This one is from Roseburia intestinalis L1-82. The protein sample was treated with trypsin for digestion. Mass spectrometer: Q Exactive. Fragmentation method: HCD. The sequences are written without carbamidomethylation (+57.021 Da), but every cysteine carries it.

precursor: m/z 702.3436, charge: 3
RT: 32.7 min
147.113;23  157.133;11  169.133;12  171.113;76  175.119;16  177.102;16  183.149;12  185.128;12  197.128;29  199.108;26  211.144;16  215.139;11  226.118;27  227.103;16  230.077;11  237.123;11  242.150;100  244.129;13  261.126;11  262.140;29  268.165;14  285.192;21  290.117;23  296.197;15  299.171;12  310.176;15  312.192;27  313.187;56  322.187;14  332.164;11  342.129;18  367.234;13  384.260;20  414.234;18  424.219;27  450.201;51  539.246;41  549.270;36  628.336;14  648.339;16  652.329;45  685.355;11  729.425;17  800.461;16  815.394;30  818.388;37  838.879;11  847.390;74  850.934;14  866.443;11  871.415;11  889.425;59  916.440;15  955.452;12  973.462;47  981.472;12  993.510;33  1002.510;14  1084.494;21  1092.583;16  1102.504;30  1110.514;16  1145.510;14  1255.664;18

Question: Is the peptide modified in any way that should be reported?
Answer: Negative.

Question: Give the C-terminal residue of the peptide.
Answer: Lysine, written K.

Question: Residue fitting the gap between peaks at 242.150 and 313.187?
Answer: Measured gap 71.037 versus residue mass 71.037: a match to alanine (A).

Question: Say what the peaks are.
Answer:
147.11  y1
171.11  b2
242.15  b3
244.13  y2-18
262.14  y2
268.17  int AVP
285.19  a4
313.19  b4
342.13  int PED
450.20  y4
549.27  y5
648.34  y6
838.88  y15-17^2+
847.39  y15^2+
866.44  y8
981.47  y9
1110.51  y10

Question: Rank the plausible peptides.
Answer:
- GLAAVPEDNKEDAFVVGMDK: very strong, 99%
Probable second peptide in the scan: DKGITSTDAIEGTYLDNYK, charge 3, m/z 702.01; its peaks: y2 310.18, b4 414.23, y3 424.22, y4 539.25, y5 652.33, y6 815.39, b8 818.39, b9 889.43, y7 916.44, y8 973.46, b10 1002.51, y9 1102.50